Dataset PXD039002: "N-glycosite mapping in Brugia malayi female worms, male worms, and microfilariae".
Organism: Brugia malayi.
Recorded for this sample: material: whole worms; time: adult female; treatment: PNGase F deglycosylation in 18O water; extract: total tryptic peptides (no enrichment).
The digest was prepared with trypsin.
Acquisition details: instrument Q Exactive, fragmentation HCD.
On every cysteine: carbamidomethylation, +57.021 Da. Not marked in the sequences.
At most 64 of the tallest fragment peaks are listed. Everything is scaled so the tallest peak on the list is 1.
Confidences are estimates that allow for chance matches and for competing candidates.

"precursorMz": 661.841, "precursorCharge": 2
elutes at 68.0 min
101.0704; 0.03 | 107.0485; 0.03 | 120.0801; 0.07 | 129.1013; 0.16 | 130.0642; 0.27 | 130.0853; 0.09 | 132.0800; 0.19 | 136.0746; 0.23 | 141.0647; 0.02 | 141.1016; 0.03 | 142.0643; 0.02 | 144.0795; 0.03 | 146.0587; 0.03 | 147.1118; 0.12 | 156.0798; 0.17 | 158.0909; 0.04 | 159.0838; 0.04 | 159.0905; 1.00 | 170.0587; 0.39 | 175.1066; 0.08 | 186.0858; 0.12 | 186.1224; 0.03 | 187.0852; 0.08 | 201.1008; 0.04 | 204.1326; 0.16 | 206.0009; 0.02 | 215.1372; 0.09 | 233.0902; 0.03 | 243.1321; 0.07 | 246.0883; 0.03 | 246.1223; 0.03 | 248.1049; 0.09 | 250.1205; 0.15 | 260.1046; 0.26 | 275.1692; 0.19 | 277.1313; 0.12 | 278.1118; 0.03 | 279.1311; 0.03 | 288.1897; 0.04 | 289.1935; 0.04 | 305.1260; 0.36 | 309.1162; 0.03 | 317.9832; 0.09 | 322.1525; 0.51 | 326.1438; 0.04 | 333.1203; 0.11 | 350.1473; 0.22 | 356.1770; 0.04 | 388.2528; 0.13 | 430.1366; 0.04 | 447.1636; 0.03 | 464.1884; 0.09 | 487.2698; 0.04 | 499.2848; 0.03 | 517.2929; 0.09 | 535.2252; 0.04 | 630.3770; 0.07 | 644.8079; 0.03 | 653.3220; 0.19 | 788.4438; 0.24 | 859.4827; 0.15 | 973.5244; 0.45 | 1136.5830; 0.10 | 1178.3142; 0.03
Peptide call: WYNAGTIELAGK
Probability: 0.99
Elemental formula: C61H91N15O18
Calculated monoisotopic mass: 1321.6667 Da
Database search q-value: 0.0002
Protein match: Bm6061 (bma-ttr-5.3, A0A0J9Y7E7)
Taxon: Brugia malayi
Matched peaks:
101.0704; 0.03 "?" | 107.0485; 0.03 "?" | 120.0801; 0.07 "?" | 129.1013; 0.16 "y1-H2O" | 130.0642; 0.27 "?" | 130.0853; 0.09 "y1-NH3" | 132.0800; 0.19 "?" | 136.0746; 0.23 "immonium Y" | 141.0647; 0.02 "?" | 141.1016; 0.03 "?" | 142.0643; 0.02 "?" | 144.0795; 0.03 "?" | 146.0587; 0.03 "?" | 147.1118; 0.12 "y1" | 156.0798; 0.17 "?" | 158.0909; 0.04 "internal-NA-CO" | 159.0838; 0.04 "?" | 159.0905; 1.00 "immonium W" | 170.0587; 0.39 "?" | 175.1066; 0.08 "?" | 186.0858; 0.12 "internal-NA" | 186.1224; 0.03 "y2-H2O" | 187.0852; 0.08 "?" | 201.1008; 0.04 "?" | 204.1326; 0.16 "y2" | 206.0009; 0.02 "?" | 215.1372; 0.09 "internal-TI" | 233.0902; 0.03 "?" | 243.1321; 0.07 "internal-IE" | 246.0883; 0.03 "?" | 246.1223; 0.03 "?" | 248.1049; 0.09 "?" | 250.1205; 0.15 "?" | 260.1046; 0.26 "?" | 275.1692; 0.19 "y3" | 277.1313; 0.12 "?" | 278.1118; 0.03 "internal-YN" | 279.1311; 0.03 "?" | 288.1897; 0.04 "?" | 289.1935; 0.04 "?" | 305.1260; 0.36 "?" | 309.1162; 0.03 "?" | 317.9832; 0.09 "?" | 322.1525; 0.51 "a2" | 326.1438; 0.04 "?" | 333.1203; 0.11 "?" | 350.1473; 0.22 "b2" | 356.1770; 0.04 "?" | 388.2528; 0.13 "y4" | 430.1366; 0.04 "?" | 447.1636; 0.03 "b3-NH3" | 464.1884; 0.09 "b3" | 487.2698; 0.04 "y10(2+)" | 499.2848; 0.03 "y5-H2O" | 517.2929; 0.09 "y5" | 535.2252; 0.04 "b4" | 630.3770; 0.07 "y6" | 644.8079; 0.03 "?" | 653.3220; 0.19 "parent-NH3(2+)" | 788.4438; 0.24 "y8" | 859.4827; 0.15 "y9" | 973.5244; 0.45 "y10" | 1136.5830; 0.10 "y11" | 1178.3142; 0.03 "?"